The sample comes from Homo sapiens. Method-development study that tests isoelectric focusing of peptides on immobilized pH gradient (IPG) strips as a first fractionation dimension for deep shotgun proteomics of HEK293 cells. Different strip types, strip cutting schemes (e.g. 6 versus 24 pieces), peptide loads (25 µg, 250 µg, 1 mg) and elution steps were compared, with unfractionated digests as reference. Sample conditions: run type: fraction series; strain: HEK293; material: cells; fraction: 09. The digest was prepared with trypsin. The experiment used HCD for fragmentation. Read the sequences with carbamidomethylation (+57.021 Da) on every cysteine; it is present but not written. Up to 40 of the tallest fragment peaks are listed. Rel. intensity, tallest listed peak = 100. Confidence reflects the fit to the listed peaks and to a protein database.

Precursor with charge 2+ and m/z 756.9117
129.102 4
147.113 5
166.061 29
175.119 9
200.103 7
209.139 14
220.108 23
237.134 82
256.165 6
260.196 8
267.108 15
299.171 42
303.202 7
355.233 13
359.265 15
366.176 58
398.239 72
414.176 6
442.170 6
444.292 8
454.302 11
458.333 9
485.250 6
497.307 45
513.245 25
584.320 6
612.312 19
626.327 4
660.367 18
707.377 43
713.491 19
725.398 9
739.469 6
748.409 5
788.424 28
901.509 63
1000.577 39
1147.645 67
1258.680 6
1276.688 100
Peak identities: {"y1 +R": 175.119, "y4 +LGV": 444.292, "y6 +SE": 660.367, "y7 +Q": 788.424, "y8 +L": 901.509, "y9 +V": 1000.577, "y10 +F": 1147.645, "y11 +E": 1276.688, "y12^2 +H": 707.377, "b2 +VH": 237.134, "b3 +E": 366.176, "b4 +F": 513.245, "b5 +V": 612.312, "b6 +L": 725.398, "y11-H2O": 1258.680, "a2": 209.139, "a4": 485.250, "a5": 584.320, "int(HE)": 267.108, "int(HEF)": 414.176}
Interpretation: VHEFVLQSELGVR
ID confidence: 99%
Calculated mass: 1511.8096 Da
Precursor error: -0.5 ppm
Share of listed intensity explained: 65%
Cleavages seen: 9 of 12
Neutral mass: 1511.809 Da
Order not fixed by the main ion series: S8-E9, L10-V12